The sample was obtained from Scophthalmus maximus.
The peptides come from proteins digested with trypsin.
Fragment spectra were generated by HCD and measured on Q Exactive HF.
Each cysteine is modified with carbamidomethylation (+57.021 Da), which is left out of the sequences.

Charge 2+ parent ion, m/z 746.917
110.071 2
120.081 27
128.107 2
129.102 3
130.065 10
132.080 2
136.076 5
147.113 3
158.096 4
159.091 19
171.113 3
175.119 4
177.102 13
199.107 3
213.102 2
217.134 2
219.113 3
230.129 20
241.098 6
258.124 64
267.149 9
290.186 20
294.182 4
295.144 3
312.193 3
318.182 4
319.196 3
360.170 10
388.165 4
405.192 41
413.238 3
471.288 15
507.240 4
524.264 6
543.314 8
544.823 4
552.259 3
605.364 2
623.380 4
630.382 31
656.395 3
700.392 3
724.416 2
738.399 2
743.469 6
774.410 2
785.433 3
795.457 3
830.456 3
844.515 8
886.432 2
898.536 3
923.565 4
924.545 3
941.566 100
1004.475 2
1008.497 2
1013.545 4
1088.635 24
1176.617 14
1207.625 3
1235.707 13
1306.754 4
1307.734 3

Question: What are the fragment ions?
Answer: 147.113 is y1 +K; 319.196 is y3 +TA; 630.382 is y6 +PTI; 743.469 is y7 +L; 844.515 is y8 +T; 941.566 is y9 +P; 471.288 is y9++; 1088.635 is y10 +F; 544.823 is y10++; 1235.707 is y11 +F; 1306.754 is y12 +A; 258.124 is b2 +WA; 405.192 is b3 +F; 552.259 is b4 +F; 129.102 is y1-H2O; 923.565 is y9-H2O; 924.545 is y9-NH3; 230.129 is a2; 524.264 is a4; 738.399 is prec-NH3++; 171.113 is int(PT-CO); 199.107 is int(PT); 219.113 is int(AF); 267.149 is int(FF-CO); 294.182 is int(PTL-H2O); 295.144 is int(FF); 312.193 is int(PTL); 413.238 is int(TLPT); 623.380 is int(PTLPTI); 120.081 is imm. F; 159.091 is imm. W

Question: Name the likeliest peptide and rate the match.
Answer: {"WAFFPTLPTITAK": "very strong, 99%"}

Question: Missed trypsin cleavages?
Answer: Zero missed sites.

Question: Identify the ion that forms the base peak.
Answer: mz=941.566; ion=y9; description=the last 9 residues (PTLPTITAK), charge 1+

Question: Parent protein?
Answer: Coagulation factor IX (SMAX5B_006790, A0A2U9B7K1), residues 293 to 305; it is shared, with other genes numbering 1.